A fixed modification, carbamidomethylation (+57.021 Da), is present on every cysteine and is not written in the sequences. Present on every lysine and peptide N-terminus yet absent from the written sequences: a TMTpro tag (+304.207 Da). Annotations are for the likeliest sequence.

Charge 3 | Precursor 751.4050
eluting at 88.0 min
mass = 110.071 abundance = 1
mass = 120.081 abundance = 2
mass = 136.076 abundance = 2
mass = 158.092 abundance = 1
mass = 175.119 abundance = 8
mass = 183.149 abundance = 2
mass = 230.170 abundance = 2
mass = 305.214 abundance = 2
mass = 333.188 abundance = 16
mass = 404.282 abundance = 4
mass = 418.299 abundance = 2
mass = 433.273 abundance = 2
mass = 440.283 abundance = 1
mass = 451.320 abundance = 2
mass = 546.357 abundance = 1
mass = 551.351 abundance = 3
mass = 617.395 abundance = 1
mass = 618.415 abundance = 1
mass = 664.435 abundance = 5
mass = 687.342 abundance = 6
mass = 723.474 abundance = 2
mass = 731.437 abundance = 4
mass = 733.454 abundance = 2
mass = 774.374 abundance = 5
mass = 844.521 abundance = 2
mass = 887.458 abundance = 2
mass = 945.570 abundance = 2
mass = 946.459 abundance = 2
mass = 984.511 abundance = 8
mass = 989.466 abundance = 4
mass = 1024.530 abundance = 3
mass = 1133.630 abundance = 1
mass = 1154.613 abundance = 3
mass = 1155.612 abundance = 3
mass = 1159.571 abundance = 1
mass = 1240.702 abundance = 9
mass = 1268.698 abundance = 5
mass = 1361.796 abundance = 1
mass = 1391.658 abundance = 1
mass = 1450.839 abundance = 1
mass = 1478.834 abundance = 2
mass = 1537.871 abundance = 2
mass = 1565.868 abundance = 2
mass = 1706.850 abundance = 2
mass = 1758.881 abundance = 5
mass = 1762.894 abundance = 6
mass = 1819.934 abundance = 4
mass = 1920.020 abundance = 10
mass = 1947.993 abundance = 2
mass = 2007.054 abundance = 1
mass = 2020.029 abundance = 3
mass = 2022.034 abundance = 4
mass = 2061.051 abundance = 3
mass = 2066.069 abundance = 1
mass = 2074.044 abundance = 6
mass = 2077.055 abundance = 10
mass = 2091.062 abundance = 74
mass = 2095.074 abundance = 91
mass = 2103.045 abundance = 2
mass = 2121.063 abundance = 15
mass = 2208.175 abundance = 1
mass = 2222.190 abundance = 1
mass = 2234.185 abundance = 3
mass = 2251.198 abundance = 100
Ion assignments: no ion series assigned
Interpretation: unidentified
Precursor neutral mass: 2251.193 Da

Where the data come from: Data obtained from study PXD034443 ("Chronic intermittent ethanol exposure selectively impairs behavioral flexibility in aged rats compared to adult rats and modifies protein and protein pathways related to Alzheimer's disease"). The sample was taken from Rattus norvegicus. The sample: material: hippocampus; time: aged (70 weeks old at start); tmt mix: ethanol gavage and water gavage rats; fraction: 14. Digestion: trypsin. The mass spectrometer was Q Exactive HF.